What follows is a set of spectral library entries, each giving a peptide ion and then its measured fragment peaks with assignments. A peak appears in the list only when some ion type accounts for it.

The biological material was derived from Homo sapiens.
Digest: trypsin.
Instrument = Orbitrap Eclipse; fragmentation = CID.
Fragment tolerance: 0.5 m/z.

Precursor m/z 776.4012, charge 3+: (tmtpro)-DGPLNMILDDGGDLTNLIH
496.32: 497 y4
497.30: 142 y4 13C
597.29: 464 y5
598.35: 168 y5 13C
641.92: 148 y12++
687.39: 155 b4
694.89: 152 b10++
710.42: 250 y6
723.59: 425 b11++
752.13: 392 b12++
801.47: 293 b5
809.59: 398 b13++
825.38: 160 y7
866.08: 501 b14++
877.60: 212 y16++
882.51: 253 y8
907.71: 351 b15-H2O++
916.71: 999 b15++
932.53: 310 b6
939.50: 286 y9
940.40: 177 y9 13C
1030.28: 691 b17++
1045.57: 432 b7
1046.62: 226 b7 13C
1054.60: 148 y10
1086.89: 446 b18++
1158.69: 175 b8
1169.56: 262 y11
1282.67: 227 y12
ID confidence: 99%

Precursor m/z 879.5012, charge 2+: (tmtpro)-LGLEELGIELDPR
272.19: 193 y2
418.38: 33 b1
717.40: 33 b4
846.59: 95 b5
959.56: 65 b6
1129.70: 62 b8
1258.75: 43 b9
1340.74: 49 y12
1371.82: 28 b10
1486.92: 999 b11
1487.94: 290 b11 13C
ID confidence: 99%

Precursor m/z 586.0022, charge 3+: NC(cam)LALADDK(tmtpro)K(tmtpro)
275.05: 124 b2
388.18: 224 b3
389.11: 31 b3 13C
442.33: 222 y2++
451.29: 380 y1
452.25: 51 y1 13C
459.17: 251 b4
460.14: 51 b4 13C
499.83: 281 y3++
548.06: 91 y9+++
555.23: 92 b5-NH3
557.41: 900 y4++
572.17: 186 b5
573.19: 42 b5 13C
592.98: 96 y5++
626.27: 88 b6-NH3
627.21: 25 b6-NH3 13C
643.31: 180 b6
644.54: 192 b9-H2O++
649.47: 919 y6++
653.42: 519 b9++
684.98: 999 y7++
741.55: 634 y8++
758.30: 62 b7
759.25: 23 b7 13C
873.31: 41 b8
874.27: 18 b8 13C
ID confidence: 99%

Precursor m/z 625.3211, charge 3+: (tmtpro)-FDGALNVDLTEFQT
377.21: 48 y3-H2O
395.25: 51 y3
404.81: 160 b5++
461.81: 332 b6++
506.24: 108 y4-H2O
511.38: 805 b7++
560.05: 120 b8-H2O++
568.63: 999 b8++
607.26: 471 y5-H2O or b3-NH3
676.01: 217 b10++
695.36: 225 b4
696.35: 56 b4 13C
720.38: 51 y6-H2O
731.58: 316 b11-H2O++
738.45: 42 y6
740.53: 86 b11++
808.45: 174 b5
814.03: 184 b12++
835.37: 181 y7-H2O
853.39: 162 y7
854.43: 40 y7 13C
878.06: 72 b13++
922.49: 81 b6
923.51: 35 b6 13C
934.43: 38 y8-H2O
1136.55: 97 b8
ID confidence: 99%